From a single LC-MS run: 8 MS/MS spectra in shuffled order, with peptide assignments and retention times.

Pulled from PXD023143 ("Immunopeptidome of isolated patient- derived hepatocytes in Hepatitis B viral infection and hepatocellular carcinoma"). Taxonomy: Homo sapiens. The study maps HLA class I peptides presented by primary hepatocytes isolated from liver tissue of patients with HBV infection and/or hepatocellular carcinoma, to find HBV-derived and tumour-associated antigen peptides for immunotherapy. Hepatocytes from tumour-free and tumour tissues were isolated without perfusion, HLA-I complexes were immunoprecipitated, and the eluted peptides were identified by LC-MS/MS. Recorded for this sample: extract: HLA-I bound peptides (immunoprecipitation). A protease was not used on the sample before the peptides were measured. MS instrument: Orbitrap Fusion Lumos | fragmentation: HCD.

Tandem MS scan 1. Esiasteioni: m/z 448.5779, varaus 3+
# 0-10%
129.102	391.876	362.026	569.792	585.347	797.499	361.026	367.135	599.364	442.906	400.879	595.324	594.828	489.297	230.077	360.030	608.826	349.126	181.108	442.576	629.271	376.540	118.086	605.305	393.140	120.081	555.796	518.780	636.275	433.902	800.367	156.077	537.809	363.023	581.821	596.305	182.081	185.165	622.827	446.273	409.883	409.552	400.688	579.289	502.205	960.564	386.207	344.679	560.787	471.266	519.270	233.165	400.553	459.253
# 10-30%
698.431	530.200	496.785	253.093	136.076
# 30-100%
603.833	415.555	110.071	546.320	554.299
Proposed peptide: HDNYVIRRTAV
How sure: 99%
Other possibilities: -
Annotation: 603.833 [y10++] | 110.071 [imm H] | 546.320 [y9++] | 698.431 [y6-NH3+] | 530.200 [b4+] | 253.093 [b2+] | 136.076 [imm Y] | 569.792 [b9-NH3++] | 585.347 [y5-NH3+] | 797.499 [y7-NH3+] | 367.135 [b3+] | 442.906 [p-NH3+++] | 595.324 [y10-NH3++] | 594.828 [y10-H2O++] | 489.297 [y8++] | 230.077 [internal-DN] | 349.126 [b3-H2O+] | 442.576 [p-H2O+++] | 629.271 [b5+] | 118.086 [y1+] | 605.305 [b10-NH3++] | 393.140 [internal-DNY] | 518.780 [b8-H2O++] | 537.809 [y9-NH3++] | 446.273 [y4+] | 502.205 [a4+] | 960.564 [y8-NH3+] | 519.270 [b8-NH3++]
RT: 33.9 min

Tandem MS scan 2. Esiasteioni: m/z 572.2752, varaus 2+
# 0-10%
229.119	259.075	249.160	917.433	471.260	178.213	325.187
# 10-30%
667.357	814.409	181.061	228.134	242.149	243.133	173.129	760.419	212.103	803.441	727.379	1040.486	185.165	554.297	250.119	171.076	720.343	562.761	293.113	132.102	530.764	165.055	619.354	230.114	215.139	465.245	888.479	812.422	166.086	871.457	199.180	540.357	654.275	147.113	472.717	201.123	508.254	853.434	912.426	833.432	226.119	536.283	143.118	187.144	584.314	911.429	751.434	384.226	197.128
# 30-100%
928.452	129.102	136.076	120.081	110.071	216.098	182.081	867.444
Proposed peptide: SQNSFRIEY
How sure: 99%
Other possibilities: -
Annotation: 928.452 [y7+] | 136.076 [imm Y] | 120.081 [imm F] | 216.098 [b2+] | 182.081 [y1+] | 814.409 [y6+] | 727.379 [y5+] | 720.343 [b6+] | 293.113 [y2-H2O+] | 912.426 [y7-NH3+ 13C] | 833.432 [b7+] | 911.429 [y7-NH3+]
RT: 56.6 min

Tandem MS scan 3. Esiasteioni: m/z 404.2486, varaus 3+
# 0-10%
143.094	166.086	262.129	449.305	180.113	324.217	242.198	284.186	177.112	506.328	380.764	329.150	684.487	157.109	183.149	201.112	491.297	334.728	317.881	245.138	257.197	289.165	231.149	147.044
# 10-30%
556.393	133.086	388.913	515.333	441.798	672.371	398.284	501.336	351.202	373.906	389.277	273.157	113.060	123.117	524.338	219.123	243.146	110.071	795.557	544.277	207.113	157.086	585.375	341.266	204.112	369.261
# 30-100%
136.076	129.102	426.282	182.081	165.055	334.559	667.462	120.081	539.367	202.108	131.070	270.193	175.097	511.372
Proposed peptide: RLVGLKKSFY
How sure: 99%
Other possibilities: -
Annotation: 136.076 [imm Y] | 426.282 [b4+] | 182.081 [y1+] | 667.462 [b6+] | 120.081 [imm F] | 539.367 [b5+] | 270.193 [b2+] | 511.372 [a5+] | 515.333 [b9++] | 441.798 [b8++] | 672.371 [y5+] | 398.284 [b7++] | 389.277 [b7-H2O++] | 795.557 [b7+] | 544.277 [y4+] | 341.266 [a3+] | 369.261 [b3+] | 242.198 [a2+] | 506.328 [b9-H2O++] | 329.150 [y2+] | 491.297 [internal-KKSF] | 257.197 [internal-KK]
RT: 43.4 min

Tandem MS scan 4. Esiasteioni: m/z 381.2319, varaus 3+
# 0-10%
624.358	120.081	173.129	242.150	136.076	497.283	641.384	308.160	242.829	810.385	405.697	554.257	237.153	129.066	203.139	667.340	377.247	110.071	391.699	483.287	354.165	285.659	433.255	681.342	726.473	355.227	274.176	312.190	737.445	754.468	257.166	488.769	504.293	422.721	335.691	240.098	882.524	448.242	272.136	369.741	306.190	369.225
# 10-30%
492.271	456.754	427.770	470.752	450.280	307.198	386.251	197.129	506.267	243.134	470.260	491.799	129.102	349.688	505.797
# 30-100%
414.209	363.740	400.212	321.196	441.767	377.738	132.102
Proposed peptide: RRISQIQQL
How sure: 99%
Other possibilities: -
Annotation: 321.196 [b5++] | 441.767 [b7++] | 377.738 [b6++] | 132.102 [y1+] | 243.134 [y2-NH3+] | 505.797 [b8++] | 624.358 [b5-NH3+] | 242.150 [y2-H2O+] | 497.283 [b8-NH3++] | 641.384 [b5+] | 433.255 [b7-NH3++] | 726.473 [a6+] | 312.190 [b5-H2O++] | 737.445 [b6-NH3+] | 754.468 [b6+] | 257.166 [b4++] | 882.524 [b7+] | 369.225 [b6-NH3++]
RT: 39.2 min

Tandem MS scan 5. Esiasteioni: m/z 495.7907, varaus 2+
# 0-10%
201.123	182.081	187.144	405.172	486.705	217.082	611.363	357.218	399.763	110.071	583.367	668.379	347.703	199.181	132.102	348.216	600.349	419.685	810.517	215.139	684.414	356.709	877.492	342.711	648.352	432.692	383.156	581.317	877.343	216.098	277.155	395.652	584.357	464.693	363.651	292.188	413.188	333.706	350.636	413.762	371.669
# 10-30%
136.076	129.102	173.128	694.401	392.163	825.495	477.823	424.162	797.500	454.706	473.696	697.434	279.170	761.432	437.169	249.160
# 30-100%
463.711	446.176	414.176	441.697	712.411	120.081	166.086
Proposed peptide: IQRNVTLF
How sure: 98%
Other possibilities: -
Annotation: 712.411 [b6+] | 120.081 [imm F] | 166.086 [y1+] | 694.401 [b6-H2O+] | 825.495 [b7+] | 797.500 [a7+] | 279.170 [y2+] | 611.363 [b5+] | 583.367 [a5+] | 347.703 [b6-H2O++] | 684.414 [a6+] | 356.709 [b6++] | 877.492 [y7+]
RT: 60.0 min

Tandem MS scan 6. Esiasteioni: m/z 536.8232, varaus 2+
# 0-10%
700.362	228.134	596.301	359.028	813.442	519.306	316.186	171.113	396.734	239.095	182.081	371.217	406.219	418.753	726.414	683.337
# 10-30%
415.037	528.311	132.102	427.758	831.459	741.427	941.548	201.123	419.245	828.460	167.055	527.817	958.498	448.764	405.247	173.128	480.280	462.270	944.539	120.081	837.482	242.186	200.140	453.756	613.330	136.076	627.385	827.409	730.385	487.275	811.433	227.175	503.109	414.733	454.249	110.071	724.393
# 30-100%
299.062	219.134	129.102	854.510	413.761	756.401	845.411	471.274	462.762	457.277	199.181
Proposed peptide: KLKQENLSL
How sure: 99%
Other possibilities: -
Annotation: 219.134 [y2+] | 854.510 [b7+] | 471.274 [b8++] | 462.762 [b8-NH3++] | 528.311 [p-NH3++] | 132.102 [y1+] | 427.758 [b7++] | 831.459 [y7+] | 741.427 [b6+] | 941.548 [b8+] | 201.123 [y2-H2O+] | 419.245 [b7-NH3++] | 527.817 [p-H2O++] | 462.270 [b8-H2O++] | 944.539 [y8+] | 837.482 [b7-NH3+] | 242.186 [b2+] | 627.385 [b5+] | 724.393 [b6-NH3+] | 813.442 [y7-H2O+] | 371.217 [b6++] | 418.753 [b7-H2O++]
Apparently also in the isolation window: ILDSRGNPTV/2 at m/z 536.29, with 227.175 [b2+] | 316.186 [y3+] | 730.385 [y7+] | 756.401 [b7+] | 845.411 [y8+] | 958.498 [y9+]
RT: 41.3 min

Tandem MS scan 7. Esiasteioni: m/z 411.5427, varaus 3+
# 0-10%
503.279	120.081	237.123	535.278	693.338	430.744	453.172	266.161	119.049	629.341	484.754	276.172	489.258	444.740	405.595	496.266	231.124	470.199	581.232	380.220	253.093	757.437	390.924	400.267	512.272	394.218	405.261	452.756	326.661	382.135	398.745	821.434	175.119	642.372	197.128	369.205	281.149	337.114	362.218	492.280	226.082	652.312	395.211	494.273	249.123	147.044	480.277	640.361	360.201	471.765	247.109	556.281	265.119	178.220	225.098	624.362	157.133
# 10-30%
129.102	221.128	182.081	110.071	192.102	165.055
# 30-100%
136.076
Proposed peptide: YTFKHKM(+15.99)VY
How sure: 99%
Other possibilities: -
Annotation: 136.076 [imm Y] | 221.128 [internal-TF-CO] | 182.081 [y1+] | 110.071 [imm H] | 503.279 [y8-CH4SO++] | 120.081 [imm F] | 237.123 [a2+] | 535.278 [y8++] | 693.338 [y5+] | 266.161 [internal-KH] | 629.341 [y5-CH4SO+] | 484.754 [y7++] | 276.172 [internal-FK] | 757.437 [y6-CH4SO+] | 394.218 [b6-H2O++] | 452.756 [y7-CH4SO++] | 821.434 [y6+] | 281.149 [y2+] | 492.280 [y4-CH4SO+] | 249.123 [internal-TF] | 247.109 [b2-H2O+] | 556.281 [y4+] | 265.119 [b2+]
RT: 32.1 min

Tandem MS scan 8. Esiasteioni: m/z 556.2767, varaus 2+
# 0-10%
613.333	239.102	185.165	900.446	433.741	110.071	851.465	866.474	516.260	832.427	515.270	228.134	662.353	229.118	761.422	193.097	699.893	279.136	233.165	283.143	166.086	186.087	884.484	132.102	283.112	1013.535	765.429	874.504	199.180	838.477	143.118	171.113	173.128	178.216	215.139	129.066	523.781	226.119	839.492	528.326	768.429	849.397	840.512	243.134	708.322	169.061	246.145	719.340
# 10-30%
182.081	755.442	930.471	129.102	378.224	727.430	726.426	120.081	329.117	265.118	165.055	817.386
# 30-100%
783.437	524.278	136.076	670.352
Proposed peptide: LLRDDGLM(+15.99)Y
How sure: 99%
Other possibilities: -
Annotation: 783.437 [b7+] | 524.278 [p-CH4SO++] | 136.076 [imm Y] | 670.352 [b6+] | 182.081 [y1+] | 755.442 [a7+] | 930.471 [b8+] | 329.117 [y2+] | 265.118 [y2-CH4SO+] | 613.333 [b5+] | 866.474 [b8-CH4SO+] | 765.429 [b7-H2O+] | 199.180 [a2+]
RT: 53.8 min